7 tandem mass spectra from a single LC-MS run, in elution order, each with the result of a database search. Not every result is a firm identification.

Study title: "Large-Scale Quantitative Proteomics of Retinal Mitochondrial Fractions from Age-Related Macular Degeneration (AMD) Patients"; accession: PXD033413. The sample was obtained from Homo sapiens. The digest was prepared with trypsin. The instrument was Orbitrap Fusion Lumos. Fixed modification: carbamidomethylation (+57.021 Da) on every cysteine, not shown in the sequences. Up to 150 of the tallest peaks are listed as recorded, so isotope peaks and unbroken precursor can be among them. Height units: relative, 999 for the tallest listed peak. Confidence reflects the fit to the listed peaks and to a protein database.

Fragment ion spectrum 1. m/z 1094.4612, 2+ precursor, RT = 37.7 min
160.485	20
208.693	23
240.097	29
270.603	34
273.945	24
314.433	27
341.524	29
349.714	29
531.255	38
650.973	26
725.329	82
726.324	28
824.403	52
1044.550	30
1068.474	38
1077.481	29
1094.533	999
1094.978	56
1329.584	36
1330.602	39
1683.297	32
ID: EQAGGDATENFEDVGHSTD[Dehydrated]AR - speculative, 20% / EQAGGDATENFEDVGHST[Dehydrated]DAR - speculative, 10% / EQAGGDATENFEDVGHS[Dehydrated]TDAR - speculative, 10%
Interpreted peaks for the leading candidate: y5 = 531.255, y7 = 725.329, y8 = 824.403, y10 = 1068.474, y12 = 1329.584, b2-18 = 240.097

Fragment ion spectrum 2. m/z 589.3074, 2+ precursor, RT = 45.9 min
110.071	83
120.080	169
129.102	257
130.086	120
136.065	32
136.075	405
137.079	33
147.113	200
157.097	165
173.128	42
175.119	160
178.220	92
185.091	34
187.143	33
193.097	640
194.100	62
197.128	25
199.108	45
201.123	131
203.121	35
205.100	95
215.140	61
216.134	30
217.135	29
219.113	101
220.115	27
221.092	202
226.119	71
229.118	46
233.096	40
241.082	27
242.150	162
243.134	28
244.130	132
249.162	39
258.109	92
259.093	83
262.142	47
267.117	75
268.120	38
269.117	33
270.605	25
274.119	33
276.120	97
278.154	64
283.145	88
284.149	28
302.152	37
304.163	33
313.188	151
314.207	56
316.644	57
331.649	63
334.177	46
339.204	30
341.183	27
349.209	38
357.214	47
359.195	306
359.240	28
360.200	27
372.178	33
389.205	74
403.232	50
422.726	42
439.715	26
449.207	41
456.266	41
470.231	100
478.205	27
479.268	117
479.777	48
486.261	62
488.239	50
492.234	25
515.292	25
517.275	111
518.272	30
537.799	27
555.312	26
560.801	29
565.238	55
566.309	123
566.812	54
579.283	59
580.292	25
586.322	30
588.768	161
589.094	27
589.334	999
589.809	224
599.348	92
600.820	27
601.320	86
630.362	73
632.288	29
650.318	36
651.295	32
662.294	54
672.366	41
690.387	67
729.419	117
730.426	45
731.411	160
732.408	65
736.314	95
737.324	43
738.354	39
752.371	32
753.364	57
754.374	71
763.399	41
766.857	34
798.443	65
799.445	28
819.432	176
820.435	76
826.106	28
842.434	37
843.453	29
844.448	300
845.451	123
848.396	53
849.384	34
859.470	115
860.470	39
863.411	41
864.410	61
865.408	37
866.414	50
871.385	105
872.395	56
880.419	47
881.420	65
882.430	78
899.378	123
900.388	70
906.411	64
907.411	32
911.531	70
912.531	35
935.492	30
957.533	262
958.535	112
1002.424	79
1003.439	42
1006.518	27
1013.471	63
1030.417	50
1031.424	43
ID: GYLDKLEPS[Formyl]K - good, 90%
Formula: C53H84N12O18 | Monoisotopic mass: 1176.6027 Da | Residues whose order the peaks leave open: none
Interpreted peaks: y1 = 147.113, y2 = 262.142, y3 = 359.195, y4 = 488.239, y5 = 601.320, y6 = 729.419, y7 = 844.448, y7^2 = 422.726, y8 = 957.533, y8^2 = 479.268, y9^2 = 560.801, b2 = 221.092, b3 = 334.177, b4 = 449.207, b6 = 690.387, b7 = 819.432, y1-18 = 129.102, y1-17 = 130.086, y2-18 = 244.130, y3-18 = 341.183, y4-18 = 470.231, b6-18 = 672.366, a2 = 193.097, int LDK = 357.214, int DKLE = 486.261, Imm-Y = 136.075, Imm-Y+i = 137.079, a2+i = 194.100, y3+i = 360.200, y6+i = 730.426, b7+i = 820.435, y7+i = 845.451, y8+i = 958.535

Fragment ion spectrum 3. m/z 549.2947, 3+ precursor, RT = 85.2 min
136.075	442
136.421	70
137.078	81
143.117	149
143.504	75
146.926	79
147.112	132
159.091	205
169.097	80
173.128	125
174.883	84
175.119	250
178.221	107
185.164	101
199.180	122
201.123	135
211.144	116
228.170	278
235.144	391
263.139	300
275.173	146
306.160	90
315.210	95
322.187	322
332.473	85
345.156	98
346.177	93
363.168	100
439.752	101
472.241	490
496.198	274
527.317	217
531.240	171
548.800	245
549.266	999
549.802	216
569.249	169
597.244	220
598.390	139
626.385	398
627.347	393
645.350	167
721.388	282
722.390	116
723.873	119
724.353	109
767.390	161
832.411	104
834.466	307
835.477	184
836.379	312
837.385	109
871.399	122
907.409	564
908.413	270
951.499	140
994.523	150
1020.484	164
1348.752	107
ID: KADVIVLAGT[Dehydrated]VCDFR - good, 85%
Formula: C73H120N20O21S | Monoisotopic mass: 1644.8658 Da | Residues whose order the peaks leave open: K1-A2, D3-I5, G9-V11, C12-D13
Interpreted peaks: y1 = 175.119, y2 = 322.187, y4 = 597.244, y7 = 836.379, y8 = 907.409, y9 = 1020.484, y13^2 = 723.873, b5 = 527.317, b6 = 626.385, a6 = 598.390, y7+i = 837.385, y8+i = 908.413

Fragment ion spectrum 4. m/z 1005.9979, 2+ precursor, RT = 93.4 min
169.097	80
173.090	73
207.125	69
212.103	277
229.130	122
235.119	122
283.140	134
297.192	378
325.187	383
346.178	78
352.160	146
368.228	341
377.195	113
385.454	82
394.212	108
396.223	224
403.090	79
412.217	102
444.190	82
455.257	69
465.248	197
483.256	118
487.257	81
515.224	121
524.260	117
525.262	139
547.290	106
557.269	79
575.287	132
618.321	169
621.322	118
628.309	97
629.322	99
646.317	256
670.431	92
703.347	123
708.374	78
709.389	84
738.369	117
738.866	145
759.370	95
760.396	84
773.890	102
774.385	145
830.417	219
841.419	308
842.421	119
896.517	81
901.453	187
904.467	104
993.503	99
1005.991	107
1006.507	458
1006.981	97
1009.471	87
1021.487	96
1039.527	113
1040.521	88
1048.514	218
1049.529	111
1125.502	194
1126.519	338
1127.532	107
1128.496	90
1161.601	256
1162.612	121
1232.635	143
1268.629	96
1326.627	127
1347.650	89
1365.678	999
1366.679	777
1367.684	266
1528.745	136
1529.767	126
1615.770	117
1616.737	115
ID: APGGLSYPAASPTPHAAFLAD - firm, 99%
Formula: C92H135N23O28 | Monoisotopic mass: 2009.9847 Da | Residues whose order the peaks leave open: A1-P2, A9-S11, P12-T13, P14-A16, F18-D21
Interpreted peaks: y8 = 841.419, y10 = 1039.527, y13 = 1268.629, y14 = 1365.678, y15 = 1528.745, y16 = 1615.770, b2 = 169.097, b4 = 283.140, b5 = 396.223, b6 = 483.256, b7 = 646.317, b16^2 = 738.369, b17^2 = 773.890, b6-18 = 465.248, b7-18 = 628.309, a5 = 368.228, a7 = 618.321, int PGG = 212.103, int PGGL = 325.187, int PHAA = 377.195, int PGGLS = 412.217, int PHAAF = 524.260, b16^2+i = 738.866, b17^2+i = 774.385, y8+i = 842.421, y10+i = 1040.521, y14+i = 1366.679, y14+2i = 1367.684

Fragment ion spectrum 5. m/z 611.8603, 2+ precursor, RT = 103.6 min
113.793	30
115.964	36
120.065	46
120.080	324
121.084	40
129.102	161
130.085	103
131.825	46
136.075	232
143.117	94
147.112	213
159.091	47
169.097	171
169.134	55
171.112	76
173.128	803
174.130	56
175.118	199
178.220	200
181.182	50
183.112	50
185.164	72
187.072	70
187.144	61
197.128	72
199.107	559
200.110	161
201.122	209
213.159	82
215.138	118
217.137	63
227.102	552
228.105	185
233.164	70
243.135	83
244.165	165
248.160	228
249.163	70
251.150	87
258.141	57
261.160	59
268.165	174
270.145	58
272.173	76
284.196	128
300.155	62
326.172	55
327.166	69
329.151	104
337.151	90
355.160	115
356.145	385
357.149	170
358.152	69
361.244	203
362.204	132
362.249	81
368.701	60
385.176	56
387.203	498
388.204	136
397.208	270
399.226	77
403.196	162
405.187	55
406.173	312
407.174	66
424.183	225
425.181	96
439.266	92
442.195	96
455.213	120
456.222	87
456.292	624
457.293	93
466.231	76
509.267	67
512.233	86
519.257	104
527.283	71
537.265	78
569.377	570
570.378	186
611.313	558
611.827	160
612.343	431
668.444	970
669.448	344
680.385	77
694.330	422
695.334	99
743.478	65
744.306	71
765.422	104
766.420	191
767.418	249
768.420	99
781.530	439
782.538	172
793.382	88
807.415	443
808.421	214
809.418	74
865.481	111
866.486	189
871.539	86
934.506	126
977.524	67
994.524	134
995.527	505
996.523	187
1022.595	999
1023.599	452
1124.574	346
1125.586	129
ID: SID[Dehydrated]GSIVLPLAR - good, 85%
Formula: C55H95N15O16 | Monoisotopic mass: 1221.7081 Da | Residues whose order the peaks leave open: S1-I2, D3-G4, P9-A11
Interpreted peaks: y1 = 175.118, y4 = 456.292, y5 = 569.377, y6 = 668.444, y7 = 781.530, y10 = 1022.595, b2 = 201.122, b4 = 355.160, b5 = 442.195, y4-17 = 439.266, b2-18 = 183.112, b4-18 = 337.151, b5-18 = 424.183, b6-18 = 537.265, a2 = 173.128, a3 = 270.145, a4 = 327.166, a2+i = 174.130, y4+i = 457.293, y5+i = 570.378, y6+i = 669.448, y7+i = 782.538, y10+i = 1023.599

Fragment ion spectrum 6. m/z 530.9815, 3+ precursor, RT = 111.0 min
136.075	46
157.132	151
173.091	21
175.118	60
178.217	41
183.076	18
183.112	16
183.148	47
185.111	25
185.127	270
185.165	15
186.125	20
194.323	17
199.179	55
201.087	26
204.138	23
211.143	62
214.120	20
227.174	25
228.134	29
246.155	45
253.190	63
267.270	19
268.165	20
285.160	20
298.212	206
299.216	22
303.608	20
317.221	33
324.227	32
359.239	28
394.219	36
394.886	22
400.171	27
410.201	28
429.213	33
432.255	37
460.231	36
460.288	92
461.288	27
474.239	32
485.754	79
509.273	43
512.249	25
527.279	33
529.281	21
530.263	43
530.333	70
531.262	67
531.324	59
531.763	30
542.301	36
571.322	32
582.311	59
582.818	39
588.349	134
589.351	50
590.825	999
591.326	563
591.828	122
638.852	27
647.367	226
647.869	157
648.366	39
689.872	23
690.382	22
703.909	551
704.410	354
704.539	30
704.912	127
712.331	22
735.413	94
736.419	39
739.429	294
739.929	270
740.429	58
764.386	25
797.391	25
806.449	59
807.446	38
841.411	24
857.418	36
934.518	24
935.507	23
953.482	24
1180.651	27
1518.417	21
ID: IALLPLLQAETD[Dehydrated]RR - fair, 65% / IALLPLLQAET[Dehydrated]DRR - speculative, 25%
Interpreted peaks for the leading candidate: y1 = 175.118, y4 = 529.281, y7 = 857.418, y7^2 = 429.213, y8^2 = 485.754, y9^2 = 542.301, y10 = 1180.651, y10^2 = 590.825, y11^2 = 647.367, y12^2 = 703.909, y13^2 = 739.429, b2 = 185.127, b3 = 298.212, y4-17 = 512.249, y6-17 = 712.331, y8-17 = 953.482, y10-17^2 = 582.311, y11-17^2 = 638.852, a2 = 157.132, int AE-28 = 173.091, int AE-18 = 183.076, int LP-28 = 183.148, int LL-28 = 199.179, int AE = 201.087, int LP = 211.143, int LL = 227.174, int LLP = 324.227, b3+i = 299.216, y10-17^2+i = 582.818, y10^2+i = 591.326, y10^2+2i = 591.828, y11^2+i = 647.869, y11^2+2i = 648.366, y12^2+i = 704.410, y12^2+2i = 704.912, y13^2+i = 739.929, y13^2+2i = 740.429

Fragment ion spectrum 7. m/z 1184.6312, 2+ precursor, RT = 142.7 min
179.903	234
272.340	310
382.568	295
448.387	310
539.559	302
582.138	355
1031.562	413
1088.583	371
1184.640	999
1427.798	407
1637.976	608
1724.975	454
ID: NAQMAQSPILLLGGAASTLLQN[Deamidated]R - tentative, 45% / NAQMAQSPILLLGGAASTLLQ[Deamidated]NR - speculative, 10%
Interpreted peaks for the leading candidate: y10 = 1031.562, y11 = 1088.583, y16 = 1637.976, y17 = 1724.975